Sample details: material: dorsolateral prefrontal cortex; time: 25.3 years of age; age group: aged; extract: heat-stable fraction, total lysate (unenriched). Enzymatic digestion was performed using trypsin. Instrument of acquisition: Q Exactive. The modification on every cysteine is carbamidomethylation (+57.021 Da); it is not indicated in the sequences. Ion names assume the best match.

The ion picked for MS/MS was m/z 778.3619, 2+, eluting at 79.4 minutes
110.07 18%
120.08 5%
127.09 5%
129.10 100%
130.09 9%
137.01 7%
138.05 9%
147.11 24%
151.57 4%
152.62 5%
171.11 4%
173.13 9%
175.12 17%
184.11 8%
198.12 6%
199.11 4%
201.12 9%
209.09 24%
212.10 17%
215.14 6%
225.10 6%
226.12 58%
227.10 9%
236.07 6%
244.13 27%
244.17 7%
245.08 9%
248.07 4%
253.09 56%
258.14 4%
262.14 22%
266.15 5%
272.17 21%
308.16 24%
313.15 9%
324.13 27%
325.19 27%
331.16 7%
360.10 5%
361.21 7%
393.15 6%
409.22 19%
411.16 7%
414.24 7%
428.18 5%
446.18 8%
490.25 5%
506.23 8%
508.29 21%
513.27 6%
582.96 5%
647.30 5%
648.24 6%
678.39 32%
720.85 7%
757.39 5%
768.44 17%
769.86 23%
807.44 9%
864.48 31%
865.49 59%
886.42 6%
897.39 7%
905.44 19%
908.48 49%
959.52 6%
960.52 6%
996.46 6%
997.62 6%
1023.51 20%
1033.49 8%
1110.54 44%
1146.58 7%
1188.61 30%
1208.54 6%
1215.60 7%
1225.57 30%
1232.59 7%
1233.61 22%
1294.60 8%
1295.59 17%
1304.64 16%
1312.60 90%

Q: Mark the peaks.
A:
175.12,y1 +R
409.22,y3 +FS
508.29,y4 +V
678.39,y6 +GL
807.44,y7 +E
908.48,y8 +T
1023.51,y9 +D
1110.54,y10 +S
1225.57,y11 +D
1312.60,y12 +S
720.85,y13^2 +K
244.13,b2 +DK
331.16,b3 +S
446.18,b4 +D
648.24,b6 +SD
1208.54,y11-17
1295.59,y12-17
226.12,b2-18
227.10,b2-17
313.15,b3-18
428.18,b4-18
120.08,imm. F

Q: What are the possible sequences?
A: DKSDSDTEGLVFSR
Confidence: 0.99

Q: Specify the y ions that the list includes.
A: y1, y3, y4, y6, y7, y8, y9, y10, y11, y12 and y13.

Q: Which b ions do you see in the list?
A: b2, b3, b4 and b6.

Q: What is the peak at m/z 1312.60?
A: m/z 1312.60 is due to y12, that is, the last 12 residues (SDSDTEGLVFSR), charge 1+.

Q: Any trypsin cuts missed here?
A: Number missed: 1, directly after K2.